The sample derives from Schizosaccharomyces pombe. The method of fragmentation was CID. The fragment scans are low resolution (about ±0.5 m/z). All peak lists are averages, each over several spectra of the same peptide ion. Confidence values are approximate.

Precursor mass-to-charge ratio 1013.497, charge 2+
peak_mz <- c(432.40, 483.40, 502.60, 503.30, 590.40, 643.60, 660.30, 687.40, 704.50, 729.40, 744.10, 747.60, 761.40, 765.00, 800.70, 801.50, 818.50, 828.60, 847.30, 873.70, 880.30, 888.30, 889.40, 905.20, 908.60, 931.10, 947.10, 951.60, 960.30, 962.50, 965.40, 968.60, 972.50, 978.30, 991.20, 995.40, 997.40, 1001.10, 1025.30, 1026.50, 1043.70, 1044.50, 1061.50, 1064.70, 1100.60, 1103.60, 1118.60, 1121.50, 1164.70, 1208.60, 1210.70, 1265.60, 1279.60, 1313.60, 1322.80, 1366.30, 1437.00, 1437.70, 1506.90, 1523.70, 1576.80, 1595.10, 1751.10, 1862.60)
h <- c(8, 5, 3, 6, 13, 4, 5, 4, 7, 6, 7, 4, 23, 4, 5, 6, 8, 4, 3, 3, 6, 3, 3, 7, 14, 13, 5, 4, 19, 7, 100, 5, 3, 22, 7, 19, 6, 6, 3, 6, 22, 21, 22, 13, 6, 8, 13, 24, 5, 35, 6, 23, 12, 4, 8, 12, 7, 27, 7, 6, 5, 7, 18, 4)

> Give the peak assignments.
432.40 (y4), 503.30 (y5 +A), 590.40 (y6 +S), 704.50 (y7 +N), 761.40 (y8 +G), 908.60 (y9 +F), 965.40 (y10 +G), 483.40 (y10++), 1064.70 (y11 +V), 1121.50 (y12 +G), 1208.60 (y13 +S), 1279.60 (y14 +A), 1437.70 (y16 +AS), 660.30 (b6), 747.60 (b7 +S), 818.50 (b8 +A), 962.50 (b10 +SG), 1061.50 (b11 +V), 1118.60 (b12 +G), 1265.60 (b13 +F), 1322.80 (b14 +G), 1523.70 (b16 +NS), 1751.10 (b19 +AGV), 687.40 (y7-NH3), 1103.60 (y12-H2O), 729.40 (b7-H2O), 801.50 (b8-NH3), 888.30 (b9-NH3), 1043.70 (b11-H2O), 1100.60 (b12-H2O), 1506.90 (b16-NH3), 1576.80 (b17-H2O)

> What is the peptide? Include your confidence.
NLDFVASASGVGFGNSAGVEK - 99%